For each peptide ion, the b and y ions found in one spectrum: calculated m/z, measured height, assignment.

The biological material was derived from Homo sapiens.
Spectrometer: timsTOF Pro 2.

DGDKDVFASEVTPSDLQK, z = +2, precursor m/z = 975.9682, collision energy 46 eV
388.255  65% "y3", 416.178  38% "b4", 503.282  42% "y4", 531.205  69% "b5", 630.273  49% "b6"
687.367  41% "y6", 788.415  63% "y7", 848.378  79% "b8", 1016.526  50% "y9", 1103.558  47% "y10"
1163.521  51% "b11", 1174.595  100% "y11", 1264.569  39% "b12", 1321.663  49% "y12"

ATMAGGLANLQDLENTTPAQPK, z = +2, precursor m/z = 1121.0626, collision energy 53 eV
372.224  93% "y3", 432.191  95% "b5", 489.213  84% "b6", 540.314  83% "y5", 602.297  52% "b7"
641.362  70% "y6", 673.334  53% "b8", 742.409  81% "y7", 787.377  52% "b9", 856.452  100% "y8"
900.461  75% "b10", 985.495  66% "y9", 1028.519  51% "b11", 1213.606  42% "y11", 1385.673  61% "b14"

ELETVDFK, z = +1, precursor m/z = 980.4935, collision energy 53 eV
372.177  80% "b3", 409.208  69% "y3", 473.224  66% "b4", 572.293  86% "b5", 609.324  91% "y5"
687.320  100% "b6", 738.367  41% "y6", 851.451  20% "y7"

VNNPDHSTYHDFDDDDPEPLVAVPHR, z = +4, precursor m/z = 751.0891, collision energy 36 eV
328.162  44% "b3", 409.231  42% "y3", 444.774  51% "y8++", 508.299  19% "y4", 509.296  33% "y9++"
579.336  100% "y5", 677.300  32% "b6", 678.405  28% "y6", 791.489  36% "y7", 888.541  23% "y8"
944.356  53% "b16++", 992.883  38% "b17++", 1017.584  22% "y9", 1028.443  19% "b9", 1057.404  38% "b18++"
1162.472  25% "b20++"

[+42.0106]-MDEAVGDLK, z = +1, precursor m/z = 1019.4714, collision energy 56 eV
289.085  97% "b2", 375.224  70% "y3", 418.128  85% "b3", 432.245  91% "y4", 489.165  100% "b4"
531.314  74% "y5", 588.233  59% "b5", 602.351  34% "y6", 645.255  34% "b6", 731.393  69% "y7"

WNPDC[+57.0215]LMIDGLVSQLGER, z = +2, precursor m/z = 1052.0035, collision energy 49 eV
301.130  96% "b2", 361.183  69% "y3", 398.182  43% "b3", 474.267  30% "y4", 513.209  75% "b4"
602.326  34% "y5", 673.240  41% "b5", 689.358  86% "y6", 786.324  59% "b6", 788.426  55% "y7"
917.364  100% "b7", 958.532  47% "y9", 1030.448  34% "b8", 1073.559  62% "y10", 1145.475  14% "b9"
1186.643  36% "y11", 1202.497  36% "b10", 1315.581  9% "b11", 1317.683  83% "y12"

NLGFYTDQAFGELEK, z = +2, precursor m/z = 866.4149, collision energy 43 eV
276.155  84% "y2", 389.239  20% "y3", 432.224  59% "b4", 518.282  54% "y4", 575.304  43% "y5"
722.372  25% "y6", 793.409  65% "y7", 921.468  70% "y8", 1036.495  82% "y9", 1137.542  100% "y10"
1157.526  56% "b10", 1300.606  55% "y11", 1343.590  8% "b12"